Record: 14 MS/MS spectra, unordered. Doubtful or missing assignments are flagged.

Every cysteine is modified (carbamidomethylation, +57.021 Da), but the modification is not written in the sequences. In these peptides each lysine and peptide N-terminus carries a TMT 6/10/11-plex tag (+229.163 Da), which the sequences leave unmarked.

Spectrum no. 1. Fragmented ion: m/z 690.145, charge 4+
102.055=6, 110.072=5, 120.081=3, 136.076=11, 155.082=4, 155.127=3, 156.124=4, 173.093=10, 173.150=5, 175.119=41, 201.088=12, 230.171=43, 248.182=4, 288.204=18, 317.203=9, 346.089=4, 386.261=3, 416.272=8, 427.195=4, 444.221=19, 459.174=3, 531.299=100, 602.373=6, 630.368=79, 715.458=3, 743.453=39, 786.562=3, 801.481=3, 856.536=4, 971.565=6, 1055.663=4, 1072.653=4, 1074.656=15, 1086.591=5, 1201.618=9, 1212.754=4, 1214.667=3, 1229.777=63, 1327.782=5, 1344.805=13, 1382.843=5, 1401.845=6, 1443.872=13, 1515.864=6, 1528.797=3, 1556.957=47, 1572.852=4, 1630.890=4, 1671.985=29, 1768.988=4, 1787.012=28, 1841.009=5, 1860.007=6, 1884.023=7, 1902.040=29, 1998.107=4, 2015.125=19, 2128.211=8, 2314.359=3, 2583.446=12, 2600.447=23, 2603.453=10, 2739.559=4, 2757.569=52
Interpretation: SVDVILDDDLVDKAKPGDR [0.99]
Fragment assignments: 155.082 [int PG], 175.119 [y(1)], 230.171 [intact tag], 317.203 [b(1)], 346.089 [int DDD], 416.272 [b(2)], 427.195 [y(4)-NH3], 444.221 [y(4)], 459.174 [int LDDD], 531.299 [b(3)], 602.373 [a(4)], 630.368 [b(4)], 715.458 [a(5)], 743.453 [b(5)], 786.562 [int KAK], 801.481 [y(5)], 856.536 [b(6)], 971.565 [b(7)], 1086.591 [b(8)], 1201.618 [b(9)], 1212.754 [y(7)-NH3], 1229.777 [y(7)], 1327.782 [y(8)-NH3], 1344.805 [y(8)], 1443.872 [y(9)], 1528.797 [b(12)], 1556.957 [y(10)], 1671.985 [y(11)], 1768.988 [y(12)-H2O], 1787.012 [y(12)], 1884.023 [y(13)-H2O], 1902.040 [y(13)], 1998.107 [y(14)-NH3], 2015.125 [y(14)], 2128.211 [y(15)], 2314.359 [b(15)], 2583.446 [b(18)], 2757.569 [parent]

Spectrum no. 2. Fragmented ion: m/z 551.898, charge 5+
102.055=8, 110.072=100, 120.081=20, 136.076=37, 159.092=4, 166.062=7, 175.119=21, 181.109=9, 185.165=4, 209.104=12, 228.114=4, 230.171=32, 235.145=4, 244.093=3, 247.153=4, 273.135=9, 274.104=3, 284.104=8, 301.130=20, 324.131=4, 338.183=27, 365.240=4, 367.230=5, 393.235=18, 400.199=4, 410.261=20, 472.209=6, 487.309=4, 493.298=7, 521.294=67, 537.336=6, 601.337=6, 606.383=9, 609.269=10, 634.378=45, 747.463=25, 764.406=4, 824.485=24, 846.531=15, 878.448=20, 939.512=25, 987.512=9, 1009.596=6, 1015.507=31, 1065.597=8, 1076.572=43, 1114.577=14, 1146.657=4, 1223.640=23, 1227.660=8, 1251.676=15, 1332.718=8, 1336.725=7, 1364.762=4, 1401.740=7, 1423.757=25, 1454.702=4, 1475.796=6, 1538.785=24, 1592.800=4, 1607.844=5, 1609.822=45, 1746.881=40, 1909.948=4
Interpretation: YQLLVYHADSLFHDKEYR [0.99]
Fragment assignments: 102.055 [imm E], 110.072 [imm H], 120.081 [imm F], 136.076 [imm Y], 175.119 [y(1)], 181.109 [int HA-CO], 209.104 [int HA], 230.171 [intact tag], 273.135 [int YH-CO], 274.104 [int ADS], 301.130 [int YH], 324.131 [int HAD], 338.183 [y(2)], 365.240 [a(1)], 393.235 [b(1)], 400.199 [int VYH], 487.309 [int KE], 493.298 [a(2)], 521.294 [b(2)], 606.383 [a(3)], 634.378 [b(3)], 747.463 [b(4)], 824.485 [y(4)], 846.531 [b(5)], 939.512 [y(5)], 1009.596 [b(6)], 1076.572 [y(6)], 1146.657 [b(7)], 1223.640 [y(7)], 1332.718 [b(9)], 1336.725 [y(8)], 1401.740 [b(10)-H2O], 1423.757 [y(9)], 1538.785 [y(10)], 1592.800 [y(11)-NH3], 1609.822 [y(11)], 1746.881 [y(12)], 1909.948 [y(13)]

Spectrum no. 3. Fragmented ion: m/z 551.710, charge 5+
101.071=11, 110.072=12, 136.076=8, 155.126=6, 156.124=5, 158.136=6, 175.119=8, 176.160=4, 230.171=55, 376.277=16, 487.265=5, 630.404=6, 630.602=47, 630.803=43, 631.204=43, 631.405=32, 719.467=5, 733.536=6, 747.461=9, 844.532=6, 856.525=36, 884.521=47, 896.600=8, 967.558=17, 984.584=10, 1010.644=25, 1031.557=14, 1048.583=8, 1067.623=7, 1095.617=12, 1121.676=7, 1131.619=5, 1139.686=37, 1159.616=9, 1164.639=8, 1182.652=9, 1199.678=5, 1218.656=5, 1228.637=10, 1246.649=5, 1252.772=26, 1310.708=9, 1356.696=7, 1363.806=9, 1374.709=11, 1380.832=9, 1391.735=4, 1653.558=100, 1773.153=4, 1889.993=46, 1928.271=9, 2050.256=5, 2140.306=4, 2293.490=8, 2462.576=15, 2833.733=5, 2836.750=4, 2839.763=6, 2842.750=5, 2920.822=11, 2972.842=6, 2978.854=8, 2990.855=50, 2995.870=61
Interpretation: CKHM[Oxidation]QSQQLENYKK [0.99]
Fragment assignments: 101.071 [imm Q], 110.072 [imm H], 136.076 [imm Y], 230.171 [intact tag], 376.277 [y(1)], 719.467 [a(2)], 733.536 [y(2)], 747.461 [b(2)], 856.525 [a(3)], 884.521 [b(3)], 896.600 [y(3)], 967.558 [b(4)-CH4SO], 1010.644 [y(4)], 1031.557 [b(4)], 1095.617 [b(5)-CH4SO], 1121.676 [y(5)-H2O], 1131.619 [a(5)], 1139.686 [y(5)], 1159.616 [b(5)], 1182.652 [b(6)-CH4SO], 1218.656 [a(6)], 1228.637 [b(6)-H2O], 1246.649 [b(6)], 1252.772 [y(6)], 1310.708 [b(7)-CH4SO], 1356.696 [b(7)-H2O], 1363.806 [y(7)-NH3], 1374.709 [b(7)], 1380.832 [y(7)]

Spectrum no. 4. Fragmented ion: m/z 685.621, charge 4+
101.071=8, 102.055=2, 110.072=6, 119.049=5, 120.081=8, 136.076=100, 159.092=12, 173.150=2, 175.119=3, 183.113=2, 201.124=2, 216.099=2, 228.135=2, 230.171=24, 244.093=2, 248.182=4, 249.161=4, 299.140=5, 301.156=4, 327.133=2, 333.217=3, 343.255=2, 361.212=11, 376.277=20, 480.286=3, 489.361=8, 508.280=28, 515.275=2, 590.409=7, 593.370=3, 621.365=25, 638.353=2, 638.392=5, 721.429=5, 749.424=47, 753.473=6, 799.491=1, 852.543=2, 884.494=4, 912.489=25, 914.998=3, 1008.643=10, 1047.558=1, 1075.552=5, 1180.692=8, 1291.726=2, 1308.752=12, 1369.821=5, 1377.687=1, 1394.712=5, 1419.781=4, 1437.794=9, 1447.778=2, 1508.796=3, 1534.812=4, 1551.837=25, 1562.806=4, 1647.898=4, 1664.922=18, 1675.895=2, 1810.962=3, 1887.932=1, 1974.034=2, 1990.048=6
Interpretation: MFLQYYLNEQGDRVYTLK [0.99]
Fragment assignments: 101.071 [imm Q], 102.055 [imm E], 120.081 [imm F], 136.076 [imm Y], 216.099 [int NE-CO], 228.135 [int LN], 230.171 [intact tag], 244.093 [int NE], 299.140 [int YY-CO], 327.133 [int YY], 333.217 [a(1)], 361.212 [b(1)], 376.277 [y(1)], 480.286 [a(2)], 489.361 [y(2)], 508.280 [b(2)], 590.409 [y(3)], 593.370 [a(3)], 621.365 [b(3)], 721.429 [a(4)], 749.424 [b(4)], 753.473 [y(4)], 852.543 [y(5)], 884.494 [a(5)], 912.489 [b(5)], 1008.643 [y(6)], 1047.558 [a(6)], 1075.552 [b(6)], 1180.692 [y(8)], 1291.726 [y(9)-NH3], 1308.752 [y(9)], 1419.781 [y(10)-H2O], 1437.794 [y(10)], 1534.812 [y(11)-NH3], 1551.837 [y(11)], 1647.898 [y(12)-NH3], 1664.922 [y(12)], 1810.962 [y(13)-NH3], 1887.932 [b(13)], 1974.034 [y(14)-NH3]

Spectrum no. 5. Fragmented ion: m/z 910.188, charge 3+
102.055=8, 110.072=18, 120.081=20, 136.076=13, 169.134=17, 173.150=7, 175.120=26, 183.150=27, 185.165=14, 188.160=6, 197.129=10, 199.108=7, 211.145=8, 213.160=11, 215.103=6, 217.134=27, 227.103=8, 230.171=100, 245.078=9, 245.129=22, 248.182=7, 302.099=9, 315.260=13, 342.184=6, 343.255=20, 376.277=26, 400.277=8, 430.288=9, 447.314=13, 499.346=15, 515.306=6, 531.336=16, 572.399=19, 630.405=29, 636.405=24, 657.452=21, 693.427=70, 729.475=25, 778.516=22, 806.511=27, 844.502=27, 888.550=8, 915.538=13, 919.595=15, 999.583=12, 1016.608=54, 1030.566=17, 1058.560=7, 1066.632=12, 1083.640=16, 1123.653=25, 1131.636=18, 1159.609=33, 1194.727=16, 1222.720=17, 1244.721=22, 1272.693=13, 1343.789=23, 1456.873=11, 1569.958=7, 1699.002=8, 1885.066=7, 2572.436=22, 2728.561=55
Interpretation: LSTVVDADEIIVLDQGKVAER [0.99]
Fragment assignments: 102.055 [imm E], 175.120 [y(1)], 230.171 [intact tag], 302.099 [int DAD], 315.260 [a(1)], 343.255 [b(1)], 430.288 [b(2)], 531.336 [b(3)], 630.405 [b(4)], 729.475 [b(5)], 844.502 [b(6)], 888.550 [y(6)], 915.538 [b(7)], 999.583 [y(7)-NH3], 1016.608 [y(7)], 1030.566 [b(8)], 1131.636 [y(8)], 1159.609 [b(9)], 1244.721 [y(9)], 1272.693 [b(10)], 1343.789 [y(10)], 1456.873 [y(11)], 1569.958 [y(12)], 1699.002 [y(13)], 1885.066 [y(15)], 2728.561 [parent]

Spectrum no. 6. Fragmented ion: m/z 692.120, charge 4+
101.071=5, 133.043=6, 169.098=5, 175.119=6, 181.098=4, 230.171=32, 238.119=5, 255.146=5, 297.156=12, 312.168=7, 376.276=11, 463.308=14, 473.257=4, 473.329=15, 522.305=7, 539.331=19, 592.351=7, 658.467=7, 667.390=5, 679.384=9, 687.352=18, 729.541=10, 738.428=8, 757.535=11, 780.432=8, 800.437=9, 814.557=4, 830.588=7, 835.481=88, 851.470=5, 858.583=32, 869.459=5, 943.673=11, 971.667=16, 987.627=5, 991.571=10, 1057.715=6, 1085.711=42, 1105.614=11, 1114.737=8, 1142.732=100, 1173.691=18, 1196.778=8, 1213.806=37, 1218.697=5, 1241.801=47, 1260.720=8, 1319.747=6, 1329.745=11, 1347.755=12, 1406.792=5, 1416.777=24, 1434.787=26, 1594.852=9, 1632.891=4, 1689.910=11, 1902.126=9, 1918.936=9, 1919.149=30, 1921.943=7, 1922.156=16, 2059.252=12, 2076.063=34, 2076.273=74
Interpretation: QDVDLCLVSSCEYKHPK [0.90]
Fragment assignments: 101.071 [imm Q], 133.043 [imm C(cam)], 230.171 [intact tag], 376.276 [y(1)], 473.257 [b(2)], 473.329 [y(2)], 687.352 [b(4)], 800.437 [b(5)]

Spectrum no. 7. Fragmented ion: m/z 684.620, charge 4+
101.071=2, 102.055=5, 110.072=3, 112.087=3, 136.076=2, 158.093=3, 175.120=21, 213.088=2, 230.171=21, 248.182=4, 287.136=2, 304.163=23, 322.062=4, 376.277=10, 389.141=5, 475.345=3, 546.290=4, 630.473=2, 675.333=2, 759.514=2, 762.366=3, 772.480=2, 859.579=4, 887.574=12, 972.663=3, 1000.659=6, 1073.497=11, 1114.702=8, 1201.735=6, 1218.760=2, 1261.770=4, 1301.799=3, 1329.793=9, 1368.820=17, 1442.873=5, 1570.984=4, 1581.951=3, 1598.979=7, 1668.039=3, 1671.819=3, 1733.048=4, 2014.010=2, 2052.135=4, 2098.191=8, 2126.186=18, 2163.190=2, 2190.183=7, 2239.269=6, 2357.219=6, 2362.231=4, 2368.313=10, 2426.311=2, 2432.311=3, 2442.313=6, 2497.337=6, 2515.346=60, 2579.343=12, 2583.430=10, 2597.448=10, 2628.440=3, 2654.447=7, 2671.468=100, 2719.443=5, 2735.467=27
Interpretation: AKTQINSQLRPM[Oxidation]MSELEER [0.55] or AKTQINSQLRPMM[Oxidation]SELEER [0.40]
Fragment assignments (best match): 101.071 [imm Q], 102.055 [imm E], 112.087 [imm R-NH3], 158.093 [y(1)-NH3], 175.120 [y(1)], 230.171 [intact tag], 287.136 [y(2)-NH3], 304.163 [y(2)], 546.290 [y(4)], 630.473 [a(2)], 675.333 [y(5)], 759.514 [b(3)], 762.366 [y(6)], 859.579 [a(4)], 887.574 [b(4)], 972.663 [a(5)], 1000.659 [b(5)], 1073.497 [y(9)-CH4SO], 1114.702 [b(6)], 1201.735 [b(7)], 1301.799 [a(8)], 1329.793 [b(8)], 1442.873 [b(9)], 1570.984 [a(10)], 1581.951 [b(10)-NH3], 1598.979 [b(10)], 1671.819 [y(14)-CH4SO], 2014.010 [y(17)-CH4SO], 2126.186 [b(15)-CH4SO], 2190.183 [b(15)], 2239.269 [b(16)-CH4SO], 2368.313 [b(17)-CH4SO], 2432.311 [b(17)], 2735.467 [parent]

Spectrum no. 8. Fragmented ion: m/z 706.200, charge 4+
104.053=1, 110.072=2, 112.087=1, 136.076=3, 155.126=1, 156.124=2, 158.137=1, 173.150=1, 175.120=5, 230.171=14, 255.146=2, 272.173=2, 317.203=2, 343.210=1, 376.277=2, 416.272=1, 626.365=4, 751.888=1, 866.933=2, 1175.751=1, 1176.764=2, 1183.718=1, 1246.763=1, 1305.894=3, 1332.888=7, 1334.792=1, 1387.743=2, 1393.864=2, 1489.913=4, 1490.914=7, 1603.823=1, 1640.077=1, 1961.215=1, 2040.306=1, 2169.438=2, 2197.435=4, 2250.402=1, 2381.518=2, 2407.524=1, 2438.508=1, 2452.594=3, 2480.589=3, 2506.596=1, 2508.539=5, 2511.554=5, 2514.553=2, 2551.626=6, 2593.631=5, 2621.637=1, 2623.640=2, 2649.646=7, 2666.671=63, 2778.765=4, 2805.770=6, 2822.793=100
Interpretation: SVTTKKPPLAQKPSVAPR [0.90]
Fragment assignments: 112.087 [imm R-NH3], 175.120 [y(1)], 230.171 [intact tag], 255.146 [y(2)-NH3], 272.173 [y(2)], 317.203 [b(1)], 343.210 [y(3)], 416.272 [b(2)], 626.365 [y(6)], 1332.888 [b(6)], 1489.913 [y(12)], 1640.077 [b(9)]

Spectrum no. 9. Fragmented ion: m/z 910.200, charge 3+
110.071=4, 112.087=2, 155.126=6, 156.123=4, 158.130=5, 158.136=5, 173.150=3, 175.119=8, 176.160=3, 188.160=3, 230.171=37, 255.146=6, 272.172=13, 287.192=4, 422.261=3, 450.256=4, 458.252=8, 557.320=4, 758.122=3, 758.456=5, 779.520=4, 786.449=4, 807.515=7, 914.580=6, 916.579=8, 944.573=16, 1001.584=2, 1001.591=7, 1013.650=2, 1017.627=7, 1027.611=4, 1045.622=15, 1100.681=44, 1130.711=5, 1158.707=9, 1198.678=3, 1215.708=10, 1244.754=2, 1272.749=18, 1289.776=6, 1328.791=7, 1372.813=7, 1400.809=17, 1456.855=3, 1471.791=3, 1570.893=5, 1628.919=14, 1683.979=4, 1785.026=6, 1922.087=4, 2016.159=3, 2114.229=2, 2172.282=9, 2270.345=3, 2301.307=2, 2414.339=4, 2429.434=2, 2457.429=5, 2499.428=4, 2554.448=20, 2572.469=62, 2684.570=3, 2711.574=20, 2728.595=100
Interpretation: GYKHTLNQIDSVKVWPR [0.99]
Fragment assignments: 110.071 [imm H], 112.087 [imm R-NH3], 175.119 [y(1)], 230.171 [intact tag], 255.146 [y(2)-NH3], 272.172 [y(2)], 287.192 [b(1)], 422.261 [a(2)], 450.256 [b(2)], 458.252 [y(3)], 557.320 [y(4)], 779.520 [a(3)], 807.515 [b(3)], 914.580 [y(5)], 916.579 [a(4)], 944.573 [b(4)], 1013.650 [y(6)], 1017.627 [a(5)], 1027.611 [b(5)-H2O], 1045.622 [b(5)], 1100.681 [y(7)], 1130.711 [a(6)], 1158.707 [b(6)], 1198.678 [y(8)-NH3], 1215.708 [y(8)], 1244.754 [a(7)], 1272.749 [b(7)], 1328.791 [y(9)], 1372.813 [a(8)], 1400.809 [b(8)], 1456.855 [y(10)], 1570.893 [y(11)], 1628.919 [b(10)], 1683.979 [y(12)], 1785.026 [y(13)], 1922.087 [y(14)], 2172.282 [b(13)], 2429.434 [a(15)], 2457.429 [b(15)], 2728.595 [parent]

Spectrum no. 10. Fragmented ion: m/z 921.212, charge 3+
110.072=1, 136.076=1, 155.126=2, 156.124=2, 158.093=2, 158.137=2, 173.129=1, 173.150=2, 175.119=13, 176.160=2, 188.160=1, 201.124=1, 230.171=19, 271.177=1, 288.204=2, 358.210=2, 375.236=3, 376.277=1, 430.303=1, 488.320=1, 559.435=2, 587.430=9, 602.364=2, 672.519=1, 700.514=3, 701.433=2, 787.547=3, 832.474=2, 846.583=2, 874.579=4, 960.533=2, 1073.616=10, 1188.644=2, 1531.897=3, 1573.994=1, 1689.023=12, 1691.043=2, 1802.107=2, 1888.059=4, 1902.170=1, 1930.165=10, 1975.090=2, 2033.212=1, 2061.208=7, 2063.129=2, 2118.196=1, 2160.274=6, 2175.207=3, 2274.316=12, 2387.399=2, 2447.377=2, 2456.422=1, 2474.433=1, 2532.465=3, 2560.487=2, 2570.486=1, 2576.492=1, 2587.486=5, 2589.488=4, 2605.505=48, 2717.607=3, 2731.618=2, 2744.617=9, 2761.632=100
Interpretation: KISSPTGSKDLQMVNISLR [0.99]
Fragment assignments: 158.093 [y(1)-NH3], 175.119 [y(1)], 230.171 [intact tag], 271.177 [y(2)-NH3], 288.204 [y(2)], 358.210 [y(3)-NH3], 375.236 [y(3)], 488.320 [y(4)], 559.435 [a(1)], 587.430 [b(1)], 602.364 [y(5)], 672.519 [a(2)], 700.514 [b(2)], 701.433 [y(6)], 787.547 [b(3)], 832.474 [y(7)], 846.583 [a(4)], 874.579 [b(4)], 960.533 [y(8)], 1073.616 [y(9)], 1188.644 [y(10)], 1573.994 [b(9)], 1689.023 [b(10)], 1802.107 [b(11)], 1888.059 [y(15)], 1902.170 [a(12)], 1930.165 [b(12)], 1975.090 [y(16)], 2033.212 [a(13)], 2061.208 [b(13)], 2160.274 [b(14)], 2175.207 [y(18)], 2274.316 [b(15)], 2387.399 [b(16)], 2456.422 [b(17)-H2O], 2474.433 [b(17)], 2570.486 [b(18)-NH3], 2761.632 [parent]

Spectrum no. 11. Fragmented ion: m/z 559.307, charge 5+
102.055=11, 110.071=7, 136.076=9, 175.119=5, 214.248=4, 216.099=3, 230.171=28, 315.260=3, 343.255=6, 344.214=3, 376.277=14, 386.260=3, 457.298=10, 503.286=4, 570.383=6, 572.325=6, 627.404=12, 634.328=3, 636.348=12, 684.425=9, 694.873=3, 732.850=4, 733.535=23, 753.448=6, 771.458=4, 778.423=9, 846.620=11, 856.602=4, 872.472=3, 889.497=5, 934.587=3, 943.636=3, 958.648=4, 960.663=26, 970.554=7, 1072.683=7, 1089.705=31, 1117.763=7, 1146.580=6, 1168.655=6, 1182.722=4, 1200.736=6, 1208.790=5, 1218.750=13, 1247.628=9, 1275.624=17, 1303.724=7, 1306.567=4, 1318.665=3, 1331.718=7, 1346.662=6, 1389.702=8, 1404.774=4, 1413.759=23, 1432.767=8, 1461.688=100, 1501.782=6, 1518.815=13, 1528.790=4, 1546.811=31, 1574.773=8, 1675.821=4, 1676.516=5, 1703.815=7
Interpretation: LCMVRPCEADLEENIKK [0.99]
Fragment assignments: 102.055 [imm E], 230.171 [intact tag], 315.260 [a(1)], 343.255 [b(1)], 376.277 [y(1)], 503.286 [b(2)], 634.328 [b(3)], 733.535 [y(2)], 846.620 [y(3)], 872.472 [b(5)-NH3], 889.497 [b(5)], 943.636 [y(4)-NH3], 960.663 [y(4)], 1072.683 [y(5)-NH3], 1089.705 [y(5)], 1146.580 [b(7)], 1200.736 [y(6)-H2O], 1218.750 [y(6)], 1247.628 [a(8)], 1275.624 [b(8)], 1318.665 [a(9)], 1346.662 [b(9)], 1461.688 [b(10)], 1574.773 [b(11)], 1675.821 [a(12)], 1703.815 [b(12)]

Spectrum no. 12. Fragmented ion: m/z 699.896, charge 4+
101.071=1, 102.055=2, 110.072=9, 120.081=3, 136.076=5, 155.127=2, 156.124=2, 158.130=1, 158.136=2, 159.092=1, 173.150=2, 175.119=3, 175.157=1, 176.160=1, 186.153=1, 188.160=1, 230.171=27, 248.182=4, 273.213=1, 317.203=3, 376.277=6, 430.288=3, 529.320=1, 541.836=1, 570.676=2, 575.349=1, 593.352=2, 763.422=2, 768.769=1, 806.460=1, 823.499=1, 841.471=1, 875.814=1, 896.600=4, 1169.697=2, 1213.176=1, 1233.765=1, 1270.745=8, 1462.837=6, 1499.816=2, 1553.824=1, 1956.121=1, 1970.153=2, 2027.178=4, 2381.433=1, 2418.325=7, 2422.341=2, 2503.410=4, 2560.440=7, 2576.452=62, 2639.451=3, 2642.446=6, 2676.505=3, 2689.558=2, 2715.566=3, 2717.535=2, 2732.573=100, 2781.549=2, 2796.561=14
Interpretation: SLYSM[Oxidation]IKNDTSGEYKK [0.90]
Fragment assignments: 102.055 [imm E], 136.076 [imm Y], 230.171 [intact tag], 317.203 [b(1)], 376.277 [y(1)], 430.288 [b(2)], 541.836 [y(5)++], 593.352 [b(3)], 763.422 [b(5)-CH4SO], 896.600 [y(3)], 1169.697 [y(6)], 1233.765 [b(7)-CH4SO], 1270.745 [y(7)], 1462.837 [b(9)-CH4SO], 1499.816 [y(9)], 1970.153 [y(11)], 2796.561 [parent]

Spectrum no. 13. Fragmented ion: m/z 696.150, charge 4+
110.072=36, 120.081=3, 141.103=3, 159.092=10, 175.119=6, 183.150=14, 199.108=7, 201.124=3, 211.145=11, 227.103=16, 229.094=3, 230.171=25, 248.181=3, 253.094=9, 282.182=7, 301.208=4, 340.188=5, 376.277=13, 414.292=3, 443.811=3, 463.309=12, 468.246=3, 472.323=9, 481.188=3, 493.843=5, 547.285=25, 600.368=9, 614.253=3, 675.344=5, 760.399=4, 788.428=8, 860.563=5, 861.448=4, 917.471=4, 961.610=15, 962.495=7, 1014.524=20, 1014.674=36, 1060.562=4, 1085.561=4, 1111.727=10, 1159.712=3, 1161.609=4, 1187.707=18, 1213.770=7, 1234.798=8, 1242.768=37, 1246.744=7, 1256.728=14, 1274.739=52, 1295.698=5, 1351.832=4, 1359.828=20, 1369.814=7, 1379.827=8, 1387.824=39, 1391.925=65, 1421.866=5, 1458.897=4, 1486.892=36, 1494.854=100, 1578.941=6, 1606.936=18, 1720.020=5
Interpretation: SSVKTPESIVPIAPELQPSTSR [0.99]
Fragment assignments: 175.119 [y(1)], 230.171 [intact tag], 282.182 [int PIA], 340.188 [int PEL], 468.246 [int PELQ], 547.285 [y(5)], 675.344 [y(6)], 788.428 [y(7)], 860.563 [b(4)], 917.471 [y(8)], 961.610 [b(5)], 1014.524 [y(9)], 1085.561 [y(10)], 1159.712 [a(7)], 1187.707 [b(7)], 1246.744 [a(8)], 1256.728 [b(8)-H2O], 1274.739 [b(8)], 1295.698 [y(12)], 1359.828 [a(9)], 1369.814 [b(9)-H2O], 1387.824 [b(9)], 1458.897 [a(10)], 1486.892 [b(10)]

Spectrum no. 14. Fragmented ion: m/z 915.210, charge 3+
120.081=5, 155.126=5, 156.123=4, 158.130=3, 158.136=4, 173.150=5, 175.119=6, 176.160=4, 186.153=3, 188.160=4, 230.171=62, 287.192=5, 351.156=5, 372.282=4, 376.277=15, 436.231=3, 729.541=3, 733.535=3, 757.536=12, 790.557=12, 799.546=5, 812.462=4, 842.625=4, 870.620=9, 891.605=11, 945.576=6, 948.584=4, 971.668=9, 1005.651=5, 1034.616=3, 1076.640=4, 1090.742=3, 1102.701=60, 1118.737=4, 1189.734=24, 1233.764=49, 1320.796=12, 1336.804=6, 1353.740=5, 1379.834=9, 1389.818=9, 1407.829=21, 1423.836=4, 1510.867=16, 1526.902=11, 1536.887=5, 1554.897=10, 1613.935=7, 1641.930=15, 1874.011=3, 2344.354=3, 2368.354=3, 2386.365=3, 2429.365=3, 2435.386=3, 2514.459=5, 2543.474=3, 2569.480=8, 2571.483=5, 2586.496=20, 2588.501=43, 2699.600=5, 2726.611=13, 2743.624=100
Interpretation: GLKLTFDSSFSPNTGKK [0.99]
Fragment assignments: 120.081 [imm F], 230.171 [intact tag], 287.192 [b(1)], 372.282 [a(2)], 376.277 [y(1)], 729.541 [a(3)], 733.535 [y(2)], 757.536 [b(3)], 790.557 [y(3)], 812.462 [b(11)-H2O++], 842.625 [a(4)], 870.620 [b(4)], 891.605 [y(4)], 971.668 [b(5)], 1005.651 [y(5)], 1090.742 [a(6)], 1102.701 [y(6)], 1118.737 [b(6)], 1189.734 [y(7)], 1233.764 [b(7)], 1320.796 [b(8)], 1336.804 [y(8)], 1379.834 [a(9)], 1389.818 [b(9)-H2O], 1407.829 [b(9)], 1423.836 [y(9)], 1510.867 [y(10)], 1526.902 [a(10)], 1536.887 [b(10)-H2O], 1554.897 [b(10)], 1613.935 [a(11)], 1641.930 [b(11)], 1874.011 [y(13)], 2344.354 [y(15)], 2368.354 [b(16)], 2743.624 [parent]

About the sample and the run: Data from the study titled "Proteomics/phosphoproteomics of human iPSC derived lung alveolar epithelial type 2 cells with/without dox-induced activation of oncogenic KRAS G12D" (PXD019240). Taxonomy: Homo sapiens. Enzyme used for proteolysis: trypsin. The instrument used was Q Exactive HF-X. The software merged each recognised isotope cluster into one peak at charge 1.